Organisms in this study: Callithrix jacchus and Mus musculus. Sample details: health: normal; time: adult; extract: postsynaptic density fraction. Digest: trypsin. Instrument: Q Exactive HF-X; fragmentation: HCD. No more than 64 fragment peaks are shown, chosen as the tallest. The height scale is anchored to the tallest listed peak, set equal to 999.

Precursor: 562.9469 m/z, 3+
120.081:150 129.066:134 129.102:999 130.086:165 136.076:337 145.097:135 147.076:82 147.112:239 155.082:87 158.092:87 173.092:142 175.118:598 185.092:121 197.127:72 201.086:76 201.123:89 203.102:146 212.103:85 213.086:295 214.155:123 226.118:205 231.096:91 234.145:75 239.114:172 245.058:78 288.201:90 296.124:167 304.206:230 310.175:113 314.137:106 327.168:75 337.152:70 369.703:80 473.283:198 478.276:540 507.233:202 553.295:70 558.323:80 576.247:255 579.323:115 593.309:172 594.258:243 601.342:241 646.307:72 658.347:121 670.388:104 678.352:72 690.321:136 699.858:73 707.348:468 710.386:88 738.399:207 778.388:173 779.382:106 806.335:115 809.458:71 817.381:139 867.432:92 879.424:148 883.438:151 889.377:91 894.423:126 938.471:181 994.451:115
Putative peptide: KC[Carboxymethyl]TASSLAEHQANLR (0.99)
Elemental formula: C68H115N23O25S
Monoisotopic mass: 1685.8155 Da
Mass error: +2.0 ppm
Bond coverage: 7 of 14
Peptide ends: one end was not made by the enzyme
Peak annotations: 158.092 -> y1-NH3; 175.118 -> y1; 288.201 -> y2; 369.703 -> y6 2+; 473.283 -> y4; 601.342 -> y5; 738.399 -> y6; 867.432 -> y7; 938.471 -> y8